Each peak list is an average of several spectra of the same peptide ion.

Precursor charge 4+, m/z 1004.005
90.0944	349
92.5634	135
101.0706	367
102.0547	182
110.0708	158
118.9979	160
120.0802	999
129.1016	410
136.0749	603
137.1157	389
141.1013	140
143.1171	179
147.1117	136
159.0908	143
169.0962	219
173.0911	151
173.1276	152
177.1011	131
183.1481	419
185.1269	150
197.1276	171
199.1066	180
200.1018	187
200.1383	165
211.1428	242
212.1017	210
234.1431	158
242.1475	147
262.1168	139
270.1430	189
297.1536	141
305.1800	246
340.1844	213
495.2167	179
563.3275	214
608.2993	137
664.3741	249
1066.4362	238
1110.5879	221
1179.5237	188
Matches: {"VCPIETPEGPNIGLINSLSVYAQTNEYGFLETPYRK": "low"}
Fragment annotation: 147.1117 [y1], 563.3275 [y4], 664.3741 [y5], 1110.5879 [y9], 129.1016 [y1-18], 340.1844 [int PIE], 495.2167 [int PEGPN], 608.2993 [int PEGPNI], 101.0706 [immonium Q], 102.0547 [immonium E], 120.0802 [immonium F], 136.0749 [immonium Y]

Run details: The specimen is from Escherichia coli. Dissociation method: HCD.